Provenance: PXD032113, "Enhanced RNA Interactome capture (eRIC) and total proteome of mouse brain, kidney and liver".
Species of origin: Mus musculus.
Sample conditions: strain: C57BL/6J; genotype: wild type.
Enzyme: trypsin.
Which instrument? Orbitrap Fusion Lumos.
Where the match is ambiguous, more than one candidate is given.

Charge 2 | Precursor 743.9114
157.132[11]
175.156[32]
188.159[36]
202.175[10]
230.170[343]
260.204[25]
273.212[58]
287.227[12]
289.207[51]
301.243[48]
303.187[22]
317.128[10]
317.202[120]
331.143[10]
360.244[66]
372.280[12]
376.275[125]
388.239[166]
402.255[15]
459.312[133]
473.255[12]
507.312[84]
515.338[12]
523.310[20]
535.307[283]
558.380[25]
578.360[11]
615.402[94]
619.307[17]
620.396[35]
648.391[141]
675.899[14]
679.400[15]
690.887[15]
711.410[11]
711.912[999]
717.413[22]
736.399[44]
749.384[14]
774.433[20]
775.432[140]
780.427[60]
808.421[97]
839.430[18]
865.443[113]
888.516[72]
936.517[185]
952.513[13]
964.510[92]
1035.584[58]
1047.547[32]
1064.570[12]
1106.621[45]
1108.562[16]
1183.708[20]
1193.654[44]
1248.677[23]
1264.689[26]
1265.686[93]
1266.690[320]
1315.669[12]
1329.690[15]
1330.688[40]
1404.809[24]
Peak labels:
* 376.28 = y_1
* 523.31 = y_2
* 679.40 = y_4
* 839.43 = y_5
* 952.51 = y_6
* 317.20 = b_1
* 388.24 = b_2
* 535.31 = b_3
* 648.39 = b_4
* 808.42 = b_5
* 865.44 = b_6
* 964.51 = b_7
* 459.31 = y_2-CH4SO
* 558.38 = y_3-CH4SO
* 615.40 = y_4-CH4SO
* 775.43 = y_5-CH4SO
* 888.52 = y_6-CH4SO
* 1035.58 = y_7-CH4SO
* 1106.62 = y_8-CH4SO
* 1047.55 = b_8-CH4SO
* 289.21 = a_1
* 360.24 = a_2
* 507.31 = a_3
* 620.40 = a_4
* 780.43 = a_5
* 936.52 = a_7
* 711.91 = precursor-CH4SO(2+)
* 317.13 = C(cam)GV internal
* 331.14 = LC(cam)G internal
* 230.17 = intact tag
First choice: (tmt)-SAFLC(cam)GVM(ox)K(tmt) 0.99
Chemical formula: C60[13C]8H113N13[15N]2O17S2 | Theoretical neutral mass: 1485.8089 Da | Matched intensity: 77% | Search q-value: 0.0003 | Observed mass: 1485.808 Da | Order taken from the database: none